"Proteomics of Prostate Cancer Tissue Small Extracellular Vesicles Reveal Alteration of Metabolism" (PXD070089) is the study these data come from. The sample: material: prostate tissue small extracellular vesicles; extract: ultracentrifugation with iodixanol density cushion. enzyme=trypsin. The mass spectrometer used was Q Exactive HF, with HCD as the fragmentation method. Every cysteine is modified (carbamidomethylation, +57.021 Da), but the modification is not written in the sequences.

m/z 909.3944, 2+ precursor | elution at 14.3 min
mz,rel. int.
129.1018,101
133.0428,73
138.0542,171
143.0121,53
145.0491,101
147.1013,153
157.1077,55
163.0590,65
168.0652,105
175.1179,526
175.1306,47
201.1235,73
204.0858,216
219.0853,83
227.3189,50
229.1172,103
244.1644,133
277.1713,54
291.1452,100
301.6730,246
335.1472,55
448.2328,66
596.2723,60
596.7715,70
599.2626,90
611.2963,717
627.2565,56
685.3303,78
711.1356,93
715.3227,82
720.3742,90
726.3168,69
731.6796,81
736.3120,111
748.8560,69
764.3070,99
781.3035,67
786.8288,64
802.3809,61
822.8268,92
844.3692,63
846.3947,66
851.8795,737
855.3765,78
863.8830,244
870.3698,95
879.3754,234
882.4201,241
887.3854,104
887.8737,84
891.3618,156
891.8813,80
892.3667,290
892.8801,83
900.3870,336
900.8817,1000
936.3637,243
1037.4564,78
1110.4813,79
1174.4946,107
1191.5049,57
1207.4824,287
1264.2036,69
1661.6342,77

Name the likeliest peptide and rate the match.
DLCTHHGDRDYLCR, probability 99%

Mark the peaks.
175.12 [y1] | 335.15 [y2] | 448.23 [y3] | 611.30 [y4] | 726.32 [y5] | 882.42 [y6] | 596.27 [y9++] | 715.32 [y11++] | 851.88 [y13++] | 229.12 [b2] | 627.26 [b5] | 764.31 [b6] | 936.36 [b8] | 1207.48 [b10] | 157.11 [y1-H2O] | 1037.46 [y8-NH3] | 1174.49 [y9-NH3] | 786.83 [y12-NH3++] | 201.12 [a2] | 599.26 [a5] | 736.31 [a6] | 900.39 [precursor-H2O++] | 900.88 [precursor-NH3++] | 133.04 [immonium C(cam)] | 596.77 [y9++ isotope]

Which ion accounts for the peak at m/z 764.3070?
Identity of m/z 764.3070: b6 - the first 6 residues (DLCTHH), charge 1+.